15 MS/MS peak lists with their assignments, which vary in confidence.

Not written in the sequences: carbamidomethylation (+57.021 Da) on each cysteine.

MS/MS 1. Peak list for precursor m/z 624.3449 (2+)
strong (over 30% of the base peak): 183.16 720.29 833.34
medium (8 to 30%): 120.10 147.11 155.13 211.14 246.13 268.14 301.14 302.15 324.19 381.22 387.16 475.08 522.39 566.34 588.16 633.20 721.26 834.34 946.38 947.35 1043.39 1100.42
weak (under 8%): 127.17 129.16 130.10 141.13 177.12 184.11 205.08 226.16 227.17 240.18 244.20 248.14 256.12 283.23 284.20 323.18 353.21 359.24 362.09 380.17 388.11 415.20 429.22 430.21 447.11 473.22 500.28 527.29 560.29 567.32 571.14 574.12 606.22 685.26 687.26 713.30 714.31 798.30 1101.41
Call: FGPIISCNIVK
Match confidence: 99%
Mass error: +0.7 ppm | Intensity explained: 51%
Fragment matches: y_1 = 147.11, y_2 = 246.13, y_3 = 359.24, y_4 = 473.22, y_5 = 633.20, y_6 = 720.29, y_7 = 833.34, y_8 = 946.38, y_9 = 1043.39, y_9^2+ = 522.39, y_10 = 1100.42, b_2 = 205.08, b_3 = 302.15, b_4 = 415.20, y_1-17 = 130.10, b_3-18 = 284.20, a_2 = 177.12, a_4 = 387.16, a_5 = 500.28, y_6 iso1 = 721.26, y_7 iso1 = 834.34, y_8 iso1 = 947.35

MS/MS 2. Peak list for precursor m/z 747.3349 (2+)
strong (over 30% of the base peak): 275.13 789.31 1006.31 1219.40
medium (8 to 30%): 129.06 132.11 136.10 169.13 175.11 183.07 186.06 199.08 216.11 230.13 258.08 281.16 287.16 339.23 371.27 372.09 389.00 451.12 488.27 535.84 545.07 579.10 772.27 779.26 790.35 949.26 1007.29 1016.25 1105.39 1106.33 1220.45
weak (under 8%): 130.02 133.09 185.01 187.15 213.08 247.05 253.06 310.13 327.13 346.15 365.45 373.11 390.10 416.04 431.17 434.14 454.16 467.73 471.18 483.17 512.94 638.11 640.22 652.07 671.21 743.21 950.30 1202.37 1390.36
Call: NCNVGCPIQFER
Match confidence: 99%
Mass error: +0.1 ppm | Intensity explained: 56%
Fragment matches: y_1 = 175.11, y_3 = 451.12, y_4 = 579.10, y_6 = 789.31, y_7 = 949.26, y_8 = 1006.31, y_9 = 1105.39, y_10 = 1219.40, b_2 = 275.13, b_3 = 389.00, b_5 = 545.07, y_3-17 = 434.14, y_6-17 = 772.27, y_10-17 = 1202.37, b_3-17 = 372.09, b_4-17 = 471.18, a_2 = 247.05, b_3 iso1 = 390.10, y_6 iso1 = 790.35, y_7 iso1 = 950.30, y_8 iso1 = 1007.29, y_9 iso1 = 1106.33, y_10 iso1 = 1220.45

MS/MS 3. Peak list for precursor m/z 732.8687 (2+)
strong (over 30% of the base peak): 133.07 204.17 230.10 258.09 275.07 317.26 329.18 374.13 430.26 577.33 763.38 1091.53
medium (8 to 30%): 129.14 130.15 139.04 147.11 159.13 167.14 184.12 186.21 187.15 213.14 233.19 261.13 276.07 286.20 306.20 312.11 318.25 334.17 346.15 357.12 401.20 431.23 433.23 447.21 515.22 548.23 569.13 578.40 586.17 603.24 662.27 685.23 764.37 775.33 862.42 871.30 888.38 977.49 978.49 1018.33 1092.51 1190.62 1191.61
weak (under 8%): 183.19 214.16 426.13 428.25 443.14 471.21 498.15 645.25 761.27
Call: CNVNDVWFILGK
Match confidence: 99%
Mass error: -0.2 ppm | Intensity explained: 61%
Fragment matches: y_1 = 147.11, y_2 = 204.17, y_3 = 317.26, y_4 = 430.26, y_5 = 577.33, y_6 = 763.38, y_7 = 862.42, y_8 = 977.49, y_9 = 1091.53, y_10 = 1190.62, b_2 = 275.07, b_3 = 374.13, b_5 = 603.24, b_7 = 888.38, y_1-18 = 129.14, b_2-17 = 258.09, b_3-17 = 357.12, b_4-17 = 471.21, b_5-17 = 586.17, b_6-17 = 685.23, b_7-17 = 871.30, b_8-17 = 1018.33, a_1 = 133.07, a_3 = 346.15, imm W = 159.13, y_4 iso1 = 431.23, y_5 iso1 = 578.40, y_6 iso1 = 764.37, y_8 iso1 = 978.49, y_9 iso1 = 1092.51, y_10 iso1 = 1191.61

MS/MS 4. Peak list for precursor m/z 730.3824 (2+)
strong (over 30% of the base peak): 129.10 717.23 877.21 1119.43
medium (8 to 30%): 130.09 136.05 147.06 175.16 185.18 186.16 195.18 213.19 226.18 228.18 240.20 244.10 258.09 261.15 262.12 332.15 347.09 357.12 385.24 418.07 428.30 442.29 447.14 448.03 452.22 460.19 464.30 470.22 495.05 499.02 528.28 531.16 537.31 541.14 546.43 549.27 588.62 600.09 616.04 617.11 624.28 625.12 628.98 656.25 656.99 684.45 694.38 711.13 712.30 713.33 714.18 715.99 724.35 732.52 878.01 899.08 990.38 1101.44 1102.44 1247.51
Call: IVKEICGEAQANK
Match confidence: 99%
Mass error: +0.1 ppm | Intensity explained: 46%
Fragment matches: y_1 = 147.06, y_2 = 261.15, y_3 = 332.15, y_4 = 460.19, y_5 = 531.16, y_7 = 717.23, y_8 = 877.21, y_9 = 990.38, y_10 = 1119.43, y_11 = 1247.51, y_11^2+ = 624.28, b_2 = 213.19, b_4 = 470.22, y_1-18 = 129.10, y_2-17 = 244.10, y_10-18 = 1101.44, y_10-17 = 1102.44, b_4-18 = 452.22, a_2 = 185.18, a_4 or y_4-18 = 442.29, y_8 iso1 = 878.01

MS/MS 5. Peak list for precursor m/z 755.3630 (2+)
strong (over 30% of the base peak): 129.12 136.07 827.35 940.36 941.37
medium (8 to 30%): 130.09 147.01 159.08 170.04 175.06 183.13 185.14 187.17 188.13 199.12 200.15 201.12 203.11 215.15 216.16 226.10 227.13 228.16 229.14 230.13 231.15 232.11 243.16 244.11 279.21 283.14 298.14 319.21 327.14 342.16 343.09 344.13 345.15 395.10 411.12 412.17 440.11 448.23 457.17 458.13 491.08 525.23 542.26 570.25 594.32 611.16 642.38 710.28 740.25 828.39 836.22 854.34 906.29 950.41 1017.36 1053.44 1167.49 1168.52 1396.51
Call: IN(deam)NNIISEYESGR
Match confidence: 55%
Could also be: INN(deam)NIISEYESGR (20%); INNN(deam)IISEYESGR (20%)
The site of the modification is ambiguous.
Fragment matches under the best match: y_1 = 175.06, y_2 = 232.11, y_3 = 319.21, y_4 = 448.23, y_5 = 611.16, y_6 = 740.25, y_7 = 827.35, y_8 = 940.36, y_9 = 1053.44, y_10 = 1167.49, y_12 = 1396.51, b_2 = 229.14, b_3 = 343.09, b_4 = 457.17, b_5 = 570.25, b_4-17 = 440.11, a_5 = 542.26, imm Y = 136.07, y_7 iso1 = 828.39, y_8 iso1 = 941.37, y_10 iso1 = 1168.52

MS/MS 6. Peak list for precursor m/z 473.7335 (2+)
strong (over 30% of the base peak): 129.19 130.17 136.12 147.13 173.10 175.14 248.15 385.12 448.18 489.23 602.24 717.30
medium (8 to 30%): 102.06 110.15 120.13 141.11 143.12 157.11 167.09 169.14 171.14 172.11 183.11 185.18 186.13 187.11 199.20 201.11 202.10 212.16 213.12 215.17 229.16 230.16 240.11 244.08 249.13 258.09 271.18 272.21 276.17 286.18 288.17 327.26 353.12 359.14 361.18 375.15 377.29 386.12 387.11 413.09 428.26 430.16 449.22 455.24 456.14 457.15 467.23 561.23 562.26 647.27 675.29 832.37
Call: NN(deam)DLNSLR
Match confidence: 70%
Could also be: N(deam)NDLNSLR (30%)
The site of the modification is ambiguous.
Fragment matches under the best match: y_1 = 175.14, y_2 = 288.17, y_3 = 375.15, y_4 = 489.23, y_5 = 602.24, y_6 = 717.30, y_6^2+ = 359.14, y_7 = 832.37, b_2 = 230.16

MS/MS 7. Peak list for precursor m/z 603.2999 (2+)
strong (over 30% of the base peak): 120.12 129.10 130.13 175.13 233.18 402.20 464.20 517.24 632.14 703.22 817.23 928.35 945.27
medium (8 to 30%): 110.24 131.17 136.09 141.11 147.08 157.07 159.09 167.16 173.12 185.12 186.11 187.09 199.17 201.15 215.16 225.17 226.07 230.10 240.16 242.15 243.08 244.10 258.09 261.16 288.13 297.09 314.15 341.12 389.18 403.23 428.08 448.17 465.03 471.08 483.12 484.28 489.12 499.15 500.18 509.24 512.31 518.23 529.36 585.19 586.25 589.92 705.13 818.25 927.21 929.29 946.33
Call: FLQNADN(deam)NIR
Match confidence: 70%
Could also be: FLQNADNN(deam)IR (25%)
The site of the modification is ambiguous.
Fragment matches under the best match: y_1 = 175.13, y_2 = 288.13, y_3 = 402.20, y_4 = 517.24, y_5 = 632.14, y_6 = 703.22, y_7 = 817.23, y_8 = 945.27, b_2 = 261.16, b_3 = 389.18, y_1-18 = 157.07, y_4-18 = 499.15, a_2 = 233.18, y_3 iso1 = 403.23, y_4 iso1 = 518.23, y_7 iso1 = 818.25, y_8 iso1 = 946.33

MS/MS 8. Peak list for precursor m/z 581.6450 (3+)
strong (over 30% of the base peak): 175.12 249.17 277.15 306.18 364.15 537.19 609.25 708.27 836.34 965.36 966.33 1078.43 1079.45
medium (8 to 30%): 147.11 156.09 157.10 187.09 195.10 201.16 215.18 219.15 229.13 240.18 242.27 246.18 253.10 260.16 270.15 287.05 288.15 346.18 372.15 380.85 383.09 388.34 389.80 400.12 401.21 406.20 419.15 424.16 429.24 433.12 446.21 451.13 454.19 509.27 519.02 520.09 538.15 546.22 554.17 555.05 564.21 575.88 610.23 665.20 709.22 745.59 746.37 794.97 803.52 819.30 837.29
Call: HN(deam)GNLKIEQVYSIAR
Match confidence: 98%
Mass error: +1.2 ppm | Intensity explained: 48%
Fragment matches: y_1 = 175.12, y_2 = 246.18, y_4 = 446.21, y_5 = 609.25, y_6 = 708.27, y_7 = 836.34, y_7^2+ = 419.15, y_8 = 965.36, y_9 = 1078.43, y_13^2+ = 746.37, y_14^2+ = 803.52, b_2 = 253.10, b_4 = 424.16, b_5 = 537.19, b_6 = 665.20, b_7^2+ = 389.80, b_8^2+ = 454.19, y_7-17 = 819.30, precursor-18^3+ = 575.88, b_5 iso1 = 538.15, y_5 iso1 = 610.23, y_6 iso1 = 709.22, y_7 iso1 = 837.29, y_8 iso1 = 966.33, y_9 iso1 = 1079.45

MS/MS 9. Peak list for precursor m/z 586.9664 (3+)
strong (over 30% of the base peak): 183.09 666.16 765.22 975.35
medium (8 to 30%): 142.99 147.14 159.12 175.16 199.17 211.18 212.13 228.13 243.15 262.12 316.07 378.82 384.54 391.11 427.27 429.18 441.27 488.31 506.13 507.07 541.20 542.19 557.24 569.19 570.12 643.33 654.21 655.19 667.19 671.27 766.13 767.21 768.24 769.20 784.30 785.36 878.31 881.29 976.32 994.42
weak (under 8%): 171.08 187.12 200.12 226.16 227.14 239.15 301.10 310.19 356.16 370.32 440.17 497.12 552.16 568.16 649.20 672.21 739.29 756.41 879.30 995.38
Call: LNKWEIPIVCDESR
Match confidence: 99%
Mass error: +0.2 ppm | Intensity explained: 60%
Fragment matches: y_1 = 175.16, y_2 = 262.12, y_3 = 391.11, y_4 = 506.13, y_5 = 666.16, y_6 = 765.22, y_7 = 878.31, y_8 = 975.35, y_8^2+ = 488.31, b_2 = 228.13, b_3 = 356.16, b_4 = 542.19, b_5 = 671.27, b_6 = 784.30, b_7 = 881.29, b_7^2+ = 441.27, b_8 = 994.42, y_5-17 = 649.20, b_5-17 = 654.21, a_6 = 756.41, imm W = 159.12, y_4 iso1 = 507.07, y_5 iso1 = 667.19, b_5 iso1 = 672.21, y_6 iso1 = 766.13, b_6 iso1 = 785.36, y_7 iso1 = 879.30, y_8 iso1 = 976.32, b_8 iso1 = 995.38

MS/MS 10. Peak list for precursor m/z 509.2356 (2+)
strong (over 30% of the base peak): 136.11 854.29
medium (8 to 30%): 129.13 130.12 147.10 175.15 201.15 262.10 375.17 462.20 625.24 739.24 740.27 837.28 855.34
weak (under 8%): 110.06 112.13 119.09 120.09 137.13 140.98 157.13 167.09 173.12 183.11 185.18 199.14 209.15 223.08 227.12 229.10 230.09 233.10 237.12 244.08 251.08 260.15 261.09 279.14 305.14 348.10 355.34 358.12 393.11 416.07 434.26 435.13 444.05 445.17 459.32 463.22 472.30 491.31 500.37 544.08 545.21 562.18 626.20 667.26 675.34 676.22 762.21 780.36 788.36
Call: YN(deam)NYSLSR
Match confidence: 95%
Mass error: +0.3 ppm | Intensity explained: 35%
Fragment matches: y_1 = 175.15, y_2 = 262.10, y_3 = 375.17, y_4 = 462.20, y_5 = 625.24, y_7 = 854.29, b_2 = 279.14, b_3 = 393.11, y_1-18 = 157.13, y_2-18 = 244.08, y_3-17 = 358.12, y_4-17 = 445.17, y_7-17 = 837.28, b_2-18 = 261.09, a_2 = 251.08, y_6 or b_6-17 = 739.24, y_4 iso1 = 463.22, y_7 iso1 = 855.34

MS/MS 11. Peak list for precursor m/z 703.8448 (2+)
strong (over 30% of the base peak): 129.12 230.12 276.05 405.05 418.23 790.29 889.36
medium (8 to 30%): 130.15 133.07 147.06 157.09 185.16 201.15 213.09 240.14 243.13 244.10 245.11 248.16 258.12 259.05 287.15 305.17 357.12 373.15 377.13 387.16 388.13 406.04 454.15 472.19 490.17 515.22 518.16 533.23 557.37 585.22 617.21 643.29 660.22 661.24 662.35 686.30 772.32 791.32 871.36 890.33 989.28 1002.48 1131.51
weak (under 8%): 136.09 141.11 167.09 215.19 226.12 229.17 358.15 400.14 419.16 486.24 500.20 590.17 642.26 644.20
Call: CDEIVEKDIGTK
Match confidence: 99%
Mass error: -0.6 ppm | Intensity explained: 66%
Fragment matches: y_1 = 147.06, y_2 = 248.16, y_3 = 305.17, y_4 = 418.23, y_5 = 533.23, y_6 = 661.24, y_7 = 790.29, y_8 = 889.36, y_9 = 1002.48, y_10 = 1131.51, b_2 = 276.05, b_3 = 405.05, b_4 = 518.16, b_5 = 617.21, b_8 = 989.28, y_1-18 = 129.12, y_2-18 = 230.12, y_3-18 = 287.15, y_4-18 = 400.14, y_5-18 = 515.22, y_6-18 = 643.29, b_4-18 = 500.20, a_1 = 133.07, a_3 = 377.13, a_4 = 490.17, b_3 iso1 = 406.04, y_4 iso1 = 419.16, y_6 iso1 = 662.35, y_7 iso1 = 791.32, y_8 iso1 = 890.33

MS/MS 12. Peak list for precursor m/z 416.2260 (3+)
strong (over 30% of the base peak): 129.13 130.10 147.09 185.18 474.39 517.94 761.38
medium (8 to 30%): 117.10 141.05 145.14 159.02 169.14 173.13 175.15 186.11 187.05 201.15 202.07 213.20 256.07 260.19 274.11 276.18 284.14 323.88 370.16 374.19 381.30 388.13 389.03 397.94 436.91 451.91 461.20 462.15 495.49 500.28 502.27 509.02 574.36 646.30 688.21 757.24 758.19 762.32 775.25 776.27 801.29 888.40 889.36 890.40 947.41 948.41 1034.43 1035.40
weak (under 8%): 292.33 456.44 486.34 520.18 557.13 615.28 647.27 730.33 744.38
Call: KN(deam)DISNSINLK
Match confidence: 95%
Could also be: KNDISN(deam)SINLK (5%)
The site of the modification is ambiguous.
Mass error: -0.2 ppm | Intensity explained: 22%
Fragment matches under the best match: y_1 = 147.09, y_2 = 260.19, y_3 = 374.19, y_5 = 574.36, y_6 = 688.21, y_7 = 775.25, y_7^2+ = 388.13, y_8 = 888.40, y_9^2+ = 502.27, y_1-18 = 129.13, y_5-17 = 557.13, y_7 iso1 = 776.27, y_8 iso1 = 889.36

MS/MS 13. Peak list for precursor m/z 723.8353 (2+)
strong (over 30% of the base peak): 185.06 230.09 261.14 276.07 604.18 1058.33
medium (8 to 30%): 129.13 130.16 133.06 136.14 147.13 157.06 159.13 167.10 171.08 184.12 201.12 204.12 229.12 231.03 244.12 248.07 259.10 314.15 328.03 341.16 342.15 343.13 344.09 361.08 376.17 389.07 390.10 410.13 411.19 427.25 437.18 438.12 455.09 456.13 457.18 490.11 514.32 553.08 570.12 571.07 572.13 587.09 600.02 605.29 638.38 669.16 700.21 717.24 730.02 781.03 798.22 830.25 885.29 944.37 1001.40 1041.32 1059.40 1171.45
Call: CDIGGNLLNNN(deam)NK
Match confidence: 95%
Could also be: CDIGGNLLNNNN(deam)K (5%)
The site of the modification is ambiguous.
Mass error: -0.6 ppm | Intensity explained: 46%
Fragment matches under the best match: y_1 = 147.13, y_2 = 261.14, y_3 = 376.17, y_4 = 490.11, y_5 = 604.18, y_6 = 717.24, y_7 = 830.25, y_8 = 944.37, y_9 = 1001.40, y_10 = 1058.33, y_11 = 1171.45, b_2 = 276.07, b_3 = 389.07, y_2-17 = 244.12, y_5-17 = 587.09, y_6-17 = 700.21, a_1 = 133.06, a_2 = 248.07, a_3 = 361.08, y_5 iso1 = 605.29, y_10 iso1 = 1059.40

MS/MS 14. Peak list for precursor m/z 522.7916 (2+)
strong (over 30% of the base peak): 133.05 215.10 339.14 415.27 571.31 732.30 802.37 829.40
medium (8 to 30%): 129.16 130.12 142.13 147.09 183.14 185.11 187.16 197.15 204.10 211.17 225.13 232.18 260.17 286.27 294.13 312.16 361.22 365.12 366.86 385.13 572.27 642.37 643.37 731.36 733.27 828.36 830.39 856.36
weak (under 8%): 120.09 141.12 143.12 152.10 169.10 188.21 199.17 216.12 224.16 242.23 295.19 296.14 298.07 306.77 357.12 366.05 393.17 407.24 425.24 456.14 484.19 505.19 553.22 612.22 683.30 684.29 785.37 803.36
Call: ELCAPITIK
Match confidence: 99%
Mass error: +0.1 ppm | Intensity explained: 35%
Fragment matches: y_1 = 147.09, y_2 = 260.17, y_3 = 361.22, y_5 = 571.31, y_5^2+ = 286.27, y_6 = 642.37, y_7 = 802.37, b_6 = 684.29, y_1-18 = 129.16, y_2-18 = 242.23, b_2-18 = 225.13, b_3-18 = 385.13, b_4-18 = 456.14, b_5-18 = 553.22, a_2 = 215.10, y_5 iso1 = 572.27, y_6 iso1 = 643.37, y_7 iso1 = 803.36

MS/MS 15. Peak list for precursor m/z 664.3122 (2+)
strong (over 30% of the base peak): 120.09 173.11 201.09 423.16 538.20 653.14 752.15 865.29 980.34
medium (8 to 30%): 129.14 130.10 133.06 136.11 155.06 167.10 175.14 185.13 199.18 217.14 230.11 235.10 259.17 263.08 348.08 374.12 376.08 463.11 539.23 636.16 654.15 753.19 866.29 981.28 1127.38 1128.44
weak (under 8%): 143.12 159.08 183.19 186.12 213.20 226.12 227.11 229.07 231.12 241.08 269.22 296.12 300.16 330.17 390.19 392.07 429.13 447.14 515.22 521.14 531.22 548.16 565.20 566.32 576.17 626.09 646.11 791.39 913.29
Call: AEFDIVN(deam)DFTR
Match confidence: 99%
Mass error: +0.5 ppm | Intensity explained: 69%
Fragment matches: y_1 = 175.14, y_3 = 423.16, y_4 = 538.20, y_5 = 653.14, y_6 = 752.15, y_7 = 865.29, y_8 = 980.34, y_9 = 1127.38, b_2 = 201.09, b_3 = 348.08, b_4 = 463.11, b_5 = 576.17, y_2-17 = 259.17, y_4-17 = 521.14, y_5-17 = 636.16, b_3-18 = 330.17, a_2 = 173.11, a_5 = 548.16, imm F = 120.09, y_4 iso1 = 539.23, y_5 iso1 = 654.15, y_6 iso1 = 753.19, y_7 iso1 = 866.29, y_8 iso1 = 981.28, y_9 iso1 = 1128.44

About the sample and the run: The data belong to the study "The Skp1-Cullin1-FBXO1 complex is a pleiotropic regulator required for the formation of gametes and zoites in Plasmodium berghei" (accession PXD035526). Organism(s): Plasmodium berghei anka. The study examines the role of the SKP1/Cullin1/FBXO1 E3 ubiquitin ligase complex across Plasmodium berghei development. These runs are anti-HA co-immunoprecipitations of HA-tagged complex components (for example RBX1, SKP1, FBXO1, FBXL2, CDPK1) from purified gametocytes or ookinetes, compared with untagged wild-type controls, to identify interacting proteins. Fragment m/z values are accurate only to about 0.5.